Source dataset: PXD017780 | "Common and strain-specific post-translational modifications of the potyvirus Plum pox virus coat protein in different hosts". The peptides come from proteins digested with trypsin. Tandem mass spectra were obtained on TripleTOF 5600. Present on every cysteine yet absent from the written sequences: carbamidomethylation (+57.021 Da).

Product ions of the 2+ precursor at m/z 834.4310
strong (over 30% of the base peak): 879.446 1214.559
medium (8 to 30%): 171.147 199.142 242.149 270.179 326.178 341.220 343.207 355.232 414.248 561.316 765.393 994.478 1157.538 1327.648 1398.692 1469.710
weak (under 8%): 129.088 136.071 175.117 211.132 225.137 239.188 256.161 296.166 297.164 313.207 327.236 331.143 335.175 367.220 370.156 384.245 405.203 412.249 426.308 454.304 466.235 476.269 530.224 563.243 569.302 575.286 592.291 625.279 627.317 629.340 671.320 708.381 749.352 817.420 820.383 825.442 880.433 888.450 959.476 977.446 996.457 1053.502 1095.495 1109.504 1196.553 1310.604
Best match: VVAALGYDNGFFAPAR (confidence 99%)
Chemical formula: C78H114N20O21
Calculated monoisotopic mass: 1666.8467 Da
Share of listed intensity explained: 76%
Order not shown by the fragments: P14-A15
Fragment ions: 171.147: a2 | 175.117: y1 | 199.142: b2 | 242.149: int(VAA) | 270.179: b3 | 326.178: y3-NH3 | 341.220: b4 | 343.207: y3 | 355.232: int(VAAL) | 414.248: y4 | 426.308: a5 | 454.304: b5 | 561.316: y5 | 708.381: y6 | 765.393: y7 | 825.442: parent-H2O++ | 879.446: y8 | 977.446: y9-NH3 | 994.478: y9 | 1157.538: y10 | 1196.553: y11-H2O | 1214.559: y11 | 1310.604: y12-NH3 | 1327.648: y12 | 1398.692: y13 | 1469.710: y14